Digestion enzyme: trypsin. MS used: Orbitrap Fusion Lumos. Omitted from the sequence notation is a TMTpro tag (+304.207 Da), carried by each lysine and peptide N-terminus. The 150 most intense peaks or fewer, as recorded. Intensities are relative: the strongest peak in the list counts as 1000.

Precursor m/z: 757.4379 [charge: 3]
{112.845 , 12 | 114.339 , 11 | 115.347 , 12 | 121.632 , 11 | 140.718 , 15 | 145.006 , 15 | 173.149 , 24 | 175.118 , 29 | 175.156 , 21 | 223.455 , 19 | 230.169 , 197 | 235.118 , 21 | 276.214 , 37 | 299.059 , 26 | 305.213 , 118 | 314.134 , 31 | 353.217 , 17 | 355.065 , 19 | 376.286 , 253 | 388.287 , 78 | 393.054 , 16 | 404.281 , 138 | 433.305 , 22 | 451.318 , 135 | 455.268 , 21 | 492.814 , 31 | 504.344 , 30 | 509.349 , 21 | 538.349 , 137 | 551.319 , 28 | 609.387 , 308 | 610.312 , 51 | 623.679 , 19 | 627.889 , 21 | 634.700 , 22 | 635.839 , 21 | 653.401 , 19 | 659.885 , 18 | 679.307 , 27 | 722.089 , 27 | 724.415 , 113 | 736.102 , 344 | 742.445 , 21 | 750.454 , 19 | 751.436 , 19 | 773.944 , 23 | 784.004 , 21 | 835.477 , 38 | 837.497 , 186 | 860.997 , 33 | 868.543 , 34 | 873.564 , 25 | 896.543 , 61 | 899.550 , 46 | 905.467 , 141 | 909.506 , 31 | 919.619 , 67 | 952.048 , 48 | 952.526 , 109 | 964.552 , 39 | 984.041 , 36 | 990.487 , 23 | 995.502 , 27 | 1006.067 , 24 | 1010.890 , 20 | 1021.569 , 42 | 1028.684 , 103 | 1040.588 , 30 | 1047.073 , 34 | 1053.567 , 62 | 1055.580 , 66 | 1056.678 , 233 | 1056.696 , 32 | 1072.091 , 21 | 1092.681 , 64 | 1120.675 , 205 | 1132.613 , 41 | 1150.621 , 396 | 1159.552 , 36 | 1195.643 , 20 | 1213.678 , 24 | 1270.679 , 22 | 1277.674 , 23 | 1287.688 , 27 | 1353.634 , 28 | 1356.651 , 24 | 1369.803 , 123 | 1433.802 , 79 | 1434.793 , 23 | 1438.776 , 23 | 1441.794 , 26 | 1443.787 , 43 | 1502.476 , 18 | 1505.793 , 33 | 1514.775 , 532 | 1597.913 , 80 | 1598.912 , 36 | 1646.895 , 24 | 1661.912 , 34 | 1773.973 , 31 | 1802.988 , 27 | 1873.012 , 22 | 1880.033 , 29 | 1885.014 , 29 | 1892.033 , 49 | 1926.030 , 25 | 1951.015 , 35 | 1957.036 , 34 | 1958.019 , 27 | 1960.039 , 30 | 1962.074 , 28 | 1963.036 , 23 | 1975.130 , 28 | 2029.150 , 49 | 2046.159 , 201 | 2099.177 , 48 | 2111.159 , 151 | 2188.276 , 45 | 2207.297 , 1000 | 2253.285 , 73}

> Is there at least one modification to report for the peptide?
Yes. What should be reported: oxidation on M2.

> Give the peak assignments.
* 305.21 = tag ion
* 314.13 = internal PTD
* 376.29 = a1+
* 404.28 = b1+
* 433.31 = y1-H2O+
* 451.32 = y1+
* 538.35 = y2+
* 551.32 = b2+
* 609.39 = y3+
* 659.89 = b6++
* 724.42 = y4+
* 736.10 = parent-CH4SO+++
* 751.44 = parent-H2O+++
* 773.94 = b8++
* 837.50 = y5+
* 919.62 = b3-CH4SO+
* 952.53 = y6+
* 1053.57 = y7+
* 1056.68 = b4-CH4SO+
* 1092.68 = a4+
* 1120.68 = b4+
* 1132.61 = y8-H2O+
* 1150.62 = y8+
* 1287.69 = y9+
* 1369.80 = b7-CH4SO+
* 1433.80 = b7+
* 1597.91 = b9-CH4SO+
* 1598.91 = b9-CH4SO+ isotope
* 1661.91 = b9+

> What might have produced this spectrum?
VM(+15.99)KHPTDLDASK (very strong, 99%)